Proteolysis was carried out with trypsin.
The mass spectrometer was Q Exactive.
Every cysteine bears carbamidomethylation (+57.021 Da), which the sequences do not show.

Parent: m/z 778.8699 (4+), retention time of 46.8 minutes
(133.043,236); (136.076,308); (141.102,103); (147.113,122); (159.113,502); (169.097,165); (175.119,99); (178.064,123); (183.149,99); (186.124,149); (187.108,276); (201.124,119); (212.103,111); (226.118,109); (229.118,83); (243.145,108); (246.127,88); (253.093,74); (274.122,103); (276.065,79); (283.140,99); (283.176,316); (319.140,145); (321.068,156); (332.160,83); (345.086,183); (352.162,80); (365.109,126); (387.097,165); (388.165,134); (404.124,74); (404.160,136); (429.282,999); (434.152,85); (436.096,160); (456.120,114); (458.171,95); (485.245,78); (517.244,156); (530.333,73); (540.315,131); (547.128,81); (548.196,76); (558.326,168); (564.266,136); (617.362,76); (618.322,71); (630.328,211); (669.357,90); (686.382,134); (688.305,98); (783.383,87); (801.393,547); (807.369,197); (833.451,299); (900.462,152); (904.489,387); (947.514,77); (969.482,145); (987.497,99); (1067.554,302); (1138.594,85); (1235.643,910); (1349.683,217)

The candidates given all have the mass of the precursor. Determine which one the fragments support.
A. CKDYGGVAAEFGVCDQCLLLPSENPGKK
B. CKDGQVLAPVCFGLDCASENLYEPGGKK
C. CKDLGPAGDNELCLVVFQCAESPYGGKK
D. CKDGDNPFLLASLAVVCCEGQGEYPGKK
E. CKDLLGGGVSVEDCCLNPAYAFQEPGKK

Candidate E: CKDLLGGGVSVEDCCLNPAYAFQEPGKK. The matched b and y ions number 3 for A, 6 for B, 3 for C, 4 for D and 17 for E.

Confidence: 0.99
Fragment assignments: y1+ 147.113 | y4+ 429.282 | y5+ 558.326 | y6+ 686.382 | y7+ 833.451 | y8+ 904.489 | y9+ 1067.554 | y10+ 1138.594 | y11+ 1235.643 | y11++ 618.322 | y12+ 1349.683 | b3+ 404.160 | b4+ 517.244 | b5+ 630.328 | b8+ 801.393 | b9+ 900.462 | b10+ 987.497 | y5-H2O+ 540.315 | y6-NH3+ 669.357 | b8-H2O+ 783.383 | b10-H2O+ 969.482 | b10-H2O++ 485.245 | a1+ 133.043 | internal-PA-CO 141.102 | internal-VS-CO 159.113 | internal-PA 169.097 | internal-GK 186.124 | internal-VS 187.108 | internal-DL-CO 201.124 | internal-NP 212.103 | internal-DL 229.118 | internal-CL-CO 246.127 | internal-CL 274.122 | internal-DC 276.065 | internal-NPA 283.140 | internal-PGK 283.176 | internal-CC 321.068 | internal-PAY 332.160 | internal-CLN 388.165 | internal-CCL 434.152 | internal-DCC 436.096 | internal-CCLN 548.196 | immonium Y 136.076